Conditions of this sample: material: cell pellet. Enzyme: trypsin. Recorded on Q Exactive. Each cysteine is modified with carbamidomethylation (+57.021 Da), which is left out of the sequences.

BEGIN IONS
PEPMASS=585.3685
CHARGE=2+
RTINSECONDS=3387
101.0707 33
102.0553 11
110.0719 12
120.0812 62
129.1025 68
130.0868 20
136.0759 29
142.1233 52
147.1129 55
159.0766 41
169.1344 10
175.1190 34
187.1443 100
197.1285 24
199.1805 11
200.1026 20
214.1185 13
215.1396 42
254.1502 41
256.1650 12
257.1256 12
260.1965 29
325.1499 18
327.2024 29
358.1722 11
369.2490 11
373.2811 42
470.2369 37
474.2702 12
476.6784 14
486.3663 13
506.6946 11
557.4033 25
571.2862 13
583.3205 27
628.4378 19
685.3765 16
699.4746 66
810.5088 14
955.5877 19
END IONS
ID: ITGAQAAAILLK
Reliability: secure
Molecular formula: C53H96N14O15; Calculated mass: 1168.7180 Da; Mass error: +3.8 ppm; Matched intensity: 67%; Bond coverage: 8 of 11; Measured neutral mass: 1168.722 Da; Order not fixed by the main ion series: I1-T2, G3-Q5
Fragment annotation: 101.0707 -> Q immonium, 129.1025 -> y1-H2O, 130.0868 -> y1-NH3, 147.1129 -> y1, 159.0766 -> TG internal, 187.1443 -> a2, 197.1285 -> b2-H2O, 200.1026 -> AQ internal, 214.1185 -> AAA internal, 215.1396 -> b2, 254.1502 -> b3-H2O, 256.1650 -> AAI internal, 257.1256 -> GAQ internal, 260.1965 -> y2, 327.2024 -> AAAI internal, 358.1722 -> TGAQ internal, 369.2490 -> AAIL internal, 373.2811 -> y3, 486.3663 -> y4, 557.4033 -> y5, 628.4378 -> y6, 699.4746 -> y7, 810.5088 -> y8-NH3, 955.5877 -> y10